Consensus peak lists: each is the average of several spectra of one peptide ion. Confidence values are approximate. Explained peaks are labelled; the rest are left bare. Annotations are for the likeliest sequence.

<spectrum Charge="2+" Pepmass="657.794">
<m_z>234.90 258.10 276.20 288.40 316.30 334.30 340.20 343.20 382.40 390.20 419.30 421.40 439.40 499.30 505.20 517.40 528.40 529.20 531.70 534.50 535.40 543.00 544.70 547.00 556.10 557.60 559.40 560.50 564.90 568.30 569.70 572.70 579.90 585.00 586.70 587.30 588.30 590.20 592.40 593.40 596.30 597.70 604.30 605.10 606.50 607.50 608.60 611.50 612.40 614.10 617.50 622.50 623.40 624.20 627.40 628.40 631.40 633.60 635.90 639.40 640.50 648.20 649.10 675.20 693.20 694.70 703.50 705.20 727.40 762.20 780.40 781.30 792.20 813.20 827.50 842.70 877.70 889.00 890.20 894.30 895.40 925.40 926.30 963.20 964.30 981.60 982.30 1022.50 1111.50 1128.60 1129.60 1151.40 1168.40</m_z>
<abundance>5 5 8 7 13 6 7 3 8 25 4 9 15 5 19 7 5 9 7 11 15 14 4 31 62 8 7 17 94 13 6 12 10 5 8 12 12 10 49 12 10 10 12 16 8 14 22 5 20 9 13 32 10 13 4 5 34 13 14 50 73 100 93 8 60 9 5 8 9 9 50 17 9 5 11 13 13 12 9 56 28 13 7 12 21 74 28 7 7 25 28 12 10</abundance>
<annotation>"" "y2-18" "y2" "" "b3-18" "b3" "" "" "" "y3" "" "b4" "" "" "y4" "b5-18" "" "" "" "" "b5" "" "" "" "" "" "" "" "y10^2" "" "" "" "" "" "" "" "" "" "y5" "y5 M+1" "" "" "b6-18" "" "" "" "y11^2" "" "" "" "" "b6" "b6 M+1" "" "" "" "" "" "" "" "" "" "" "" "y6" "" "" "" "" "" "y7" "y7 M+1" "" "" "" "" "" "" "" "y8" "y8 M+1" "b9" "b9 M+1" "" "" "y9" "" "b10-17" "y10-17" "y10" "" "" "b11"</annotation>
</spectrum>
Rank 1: VSFSNSTSDNEK (secure)
Mods: none
Elemental formula: C53H83N15O24
Theoretical neutral mass: 1313.5735 Da
Explained intensity: 40%
Cleavages seen: 11 of 11
Protein's organism: Schizosaccharomyces pombe
Order not fixed by the main ion series: none

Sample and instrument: The sample originates from Schizosaccharomyces pombe. These are CID spectra. Expect fragment mass errors of up to 0.5 m/z.